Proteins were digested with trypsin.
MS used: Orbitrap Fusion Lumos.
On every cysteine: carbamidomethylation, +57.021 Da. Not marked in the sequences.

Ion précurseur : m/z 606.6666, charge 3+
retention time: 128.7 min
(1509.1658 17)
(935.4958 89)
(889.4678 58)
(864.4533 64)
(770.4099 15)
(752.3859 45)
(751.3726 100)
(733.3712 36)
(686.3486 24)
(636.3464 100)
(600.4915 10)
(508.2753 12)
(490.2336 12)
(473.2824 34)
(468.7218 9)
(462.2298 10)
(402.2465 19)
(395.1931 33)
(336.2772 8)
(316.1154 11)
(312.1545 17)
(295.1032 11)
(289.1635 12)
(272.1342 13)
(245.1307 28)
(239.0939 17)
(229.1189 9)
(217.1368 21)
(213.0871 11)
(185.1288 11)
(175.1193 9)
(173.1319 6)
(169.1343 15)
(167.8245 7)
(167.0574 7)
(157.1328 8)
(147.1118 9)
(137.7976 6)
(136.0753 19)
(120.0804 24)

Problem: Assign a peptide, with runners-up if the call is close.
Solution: IMLPDVTIALDYALNR, almost certain, 99%

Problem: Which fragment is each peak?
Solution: 175.1193 = y1; 289.1635 = y2; 402.2465 = y3; 473.2824 = y4; 636.3464 = y5; 751.3726 = y6; 864.4533 = y7; 935.4958 = y8; 245.1307 = b2; 770.4099 = b7; 272.1342 = y2-NH3; 733.3712 = y6-H2O; 217.1368 = a2; 157.1328 = internal IA-CO; 185.1288 = internal IA; 213.0871 = internal PD; 229.1189 = internal LD; 312.1545 = internal PDV; 136.0753 = immonium Y

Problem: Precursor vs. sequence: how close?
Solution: Theory gives m/z 606.6658; the error is then +1.2 ppm.

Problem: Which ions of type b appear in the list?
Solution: b2 and b7.

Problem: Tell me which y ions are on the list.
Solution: y1, y2, y3, y4, y5, y6, y7 and y8.

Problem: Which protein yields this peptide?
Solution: Adenylosuccinate lyase (purB, Q99SX9), residues 311 to 326.